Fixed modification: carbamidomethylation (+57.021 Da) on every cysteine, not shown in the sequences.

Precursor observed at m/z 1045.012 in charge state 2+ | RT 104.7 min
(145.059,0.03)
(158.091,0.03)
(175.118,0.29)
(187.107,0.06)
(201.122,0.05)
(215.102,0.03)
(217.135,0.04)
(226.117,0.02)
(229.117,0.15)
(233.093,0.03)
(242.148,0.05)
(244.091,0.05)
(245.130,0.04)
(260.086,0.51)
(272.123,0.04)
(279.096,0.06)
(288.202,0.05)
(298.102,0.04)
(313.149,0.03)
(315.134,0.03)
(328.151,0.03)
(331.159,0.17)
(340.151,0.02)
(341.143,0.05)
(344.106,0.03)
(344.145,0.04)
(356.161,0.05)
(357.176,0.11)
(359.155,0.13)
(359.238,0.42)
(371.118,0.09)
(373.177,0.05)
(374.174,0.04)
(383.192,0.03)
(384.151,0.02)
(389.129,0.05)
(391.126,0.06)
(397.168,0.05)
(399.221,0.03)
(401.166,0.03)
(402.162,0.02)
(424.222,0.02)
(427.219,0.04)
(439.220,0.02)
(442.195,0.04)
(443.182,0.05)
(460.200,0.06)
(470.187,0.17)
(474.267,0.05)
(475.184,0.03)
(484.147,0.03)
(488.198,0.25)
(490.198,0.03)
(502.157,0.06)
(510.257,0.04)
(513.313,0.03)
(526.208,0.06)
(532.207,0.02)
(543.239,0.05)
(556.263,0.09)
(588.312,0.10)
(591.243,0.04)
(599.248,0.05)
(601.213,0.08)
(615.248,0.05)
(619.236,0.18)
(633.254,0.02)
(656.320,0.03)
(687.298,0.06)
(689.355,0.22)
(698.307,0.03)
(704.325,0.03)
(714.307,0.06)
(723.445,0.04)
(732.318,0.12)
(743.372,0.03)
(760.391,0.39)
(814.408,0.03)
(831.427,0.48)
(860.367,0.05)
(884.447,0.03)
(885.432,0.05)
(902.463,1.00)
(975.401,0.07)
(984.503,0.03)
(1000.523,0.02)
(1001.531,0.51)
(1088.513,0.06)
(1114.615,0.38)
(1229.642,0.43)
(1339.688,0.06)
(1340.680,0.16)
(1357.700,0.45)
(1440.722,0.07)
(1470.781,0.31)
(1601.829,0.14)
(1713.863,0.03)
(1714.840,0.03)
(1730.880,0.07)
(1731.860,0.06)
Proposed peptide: SGDVEMLQDLVAAATNDALR
Confidence: confident, 99%
Modified residues: none; Elemental formula: C86H145N25O33S; Bonds covered: 18 of 19; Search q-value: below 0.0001; Protein: Nucleoid-associated protein NITMOv2_0205 (ybaB, A0A0K2G6T8); Protein positions: 65-84; Measured neutral mass: 2088.009 Da; Order taken from the database: S1-G2
Interpreted peaks: 145.059 = b2 | 158.091 = y1-17 | 175.118 = y1 | 187.107 = internal-DV-28 | 201.122 = internal-VE-28 | 215.102 = internal-DV | 217.135 = internal-ML-28 | 229.117 = internal-VE | 242.148 = internal-LQ | 244.091 = internal-QD | 245.130 = internal-ML | 260.086 = b3 | 272.123 = internal-GDV | 288.202 = y2 | 331.159 = a4 | 341.143 = b4-18 | 344.145 = internal-DVE | 356.161 = internal-EML-18 | 357.176 = internal-LQD | 359.155 = b4 | 359.238 = y3 | 374.174 = internal-EML | 399.221 = internal-DLVA | 401.166 = internal-GDVE | 402.162 = internal-ATND | 460.200 = a5 | 470.187 = b5-18 | 474.267 = y4 | 475.184 = internal-DVEM | 488.198 = b5 | 588.312 = y5 | 591.243 = a6 | 619.236 = b6 | 689.355 = y6 | 704.325 = a7 | 714.307 = b7-18 | 732.318 = b7 | 743.372 = y7-17 | 760.391 = y7 | 814.408 = y8-17 | 831.427 = y8 | 884.447 = y9-18 | 885.432 = y9-17 | 902.463 = y9 | 975.401 = b9 | 984.503 = y10-17 | 1001.531 = y10 | 1114.615 = y11 | 1229.642 = y12 | 1339.688 = y13-18 | 1340.680 = y13-17 | 1357.700 = y13 | 1470.781 = y14 | 1601.829 = y15 | 1730.880 = y16

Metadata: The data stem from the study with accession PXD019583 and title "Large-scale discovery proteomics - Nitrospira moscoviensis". The sample under study is from Nitrospira moscoviensis. Sample conditions: run type: fraction series; strain: M-1; genome: NZ_CP011801.1; material: cells; medium: NOB mineral salts medium with nitrite; setting: membrane bioreactor, steady state; extract: soluble protein fraction, high pH reversed-phase fractionated; fraction: high pH fraction 6. The digest was prepared with trypsin. Spectra from Q Exactive.